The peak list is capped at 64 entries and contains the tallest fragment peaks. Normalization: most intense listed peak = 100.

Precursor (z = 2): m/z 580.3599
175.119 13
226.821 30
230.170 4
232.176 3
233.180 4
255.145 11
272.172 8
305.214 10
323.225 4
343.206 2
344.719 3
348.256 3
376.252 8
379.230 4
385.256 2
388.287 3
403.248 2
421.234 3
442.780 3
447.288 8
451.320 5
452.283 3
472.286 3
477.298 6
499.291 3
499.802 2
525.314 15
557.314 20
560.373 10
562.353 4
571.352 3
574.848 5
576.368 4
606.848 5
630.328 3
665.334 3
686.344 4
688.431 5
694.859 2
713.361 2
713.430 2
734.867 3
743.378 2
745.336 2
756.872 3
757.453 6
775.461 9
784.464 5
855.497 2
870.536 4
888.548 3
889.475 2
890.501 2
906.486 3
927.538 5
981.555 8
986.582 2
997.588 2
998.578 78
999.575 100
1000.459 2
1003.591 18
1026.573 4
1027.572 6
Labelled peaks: 175.12 is y1 | 272.17 is y2 | 385.26 is y3 | 472.29 is y4 | 713.43 is y6 | 784.46 is y7 | 376.25 is b1 | 447.29 is b2 | 560.37 is b3 | 688.43 is b4 | 775.46 is b5 | 888.55 is b6 | 255.15 is y2-NH3 | 757.45 is b5-H2O | 870.54 is b6-H2O | 348.26 is a1 | 571.35 is p-H2O++ | 305.21 is tag ion
Matches:
  [+304.2071]-AALQSIPR, probability 0.70
  [+304.2071]-AAIQSLPR, probability 0.25
Mass alone cannot separate the I and L versions.
Measured neutral mass: 1158.705 Da

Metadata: The protease here was trypsin. Mass spectrometer used: Orbitrap Fusion Lumos.